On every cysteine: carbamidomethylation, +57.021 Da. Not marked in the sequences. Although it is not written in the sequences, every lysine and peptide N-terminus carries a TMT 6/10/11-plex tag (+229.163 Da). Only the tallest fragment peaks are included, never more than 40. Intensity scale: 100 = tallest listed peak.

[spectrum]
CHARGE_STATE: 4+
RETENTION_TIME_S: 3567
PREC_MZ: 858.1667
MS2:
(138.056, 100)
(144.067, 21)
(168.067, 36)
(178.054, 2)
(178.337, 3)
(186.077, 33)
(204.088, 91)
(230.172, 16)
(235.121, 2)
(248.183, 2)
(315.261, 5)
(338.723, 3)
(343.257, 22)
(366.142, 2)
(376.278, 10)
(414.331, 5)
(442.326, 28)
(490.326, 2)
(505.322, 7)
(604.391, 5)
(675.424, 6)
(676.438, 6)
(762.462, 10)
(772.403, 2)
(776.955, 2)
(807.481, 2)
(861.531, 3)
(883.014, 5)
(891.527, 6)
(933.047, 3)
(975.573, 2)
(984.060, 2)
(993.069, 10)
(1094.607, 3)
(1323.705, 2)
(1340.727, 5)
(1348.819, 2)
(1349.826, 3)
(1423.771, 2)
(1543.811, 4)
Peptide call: LVPHMNVSAVEK with an N-glycan of about 1648 Da, composition not settled
Confidence in the match: very likely
Not ruled out: none in contention
Peak annotations: y1 = 376.278, y2 = 505.322, y3 = 604.391, y4 = 675.424, y5 = 762.462, y6 = 861.531, y7 = 975.573, y10 = 1340.727, b1 = 343.257, b2 = 442.326, b4 = 676.438, b4²⁺ = 338.723, b5 = 807.481, y10-NH3 = 1323.705, a1 = 315.261, a2 = 414.331, HexNAc fragment oxonium = 138.056, HexNAc fragment oxonium = 144.067, HexNAc-2H2O oxonium = 168.067, HexNAc-H2O oxonium = 186.077, HexNAc oxonium = 204.088, HexHexNAc oxonium = 366.142, Y0²⁺ = 891.527, Y1²⁺ = 993.069, Y2²⁺ = 1094.607, internal PH = 235.121, whole tag = 230.172

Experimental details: The study's record names Homo sapiens and Rattus norvegicus. Enzyme: trypsin. Instrument used: Orbitrap Fusion Lumos. Fragmentation used: HCD.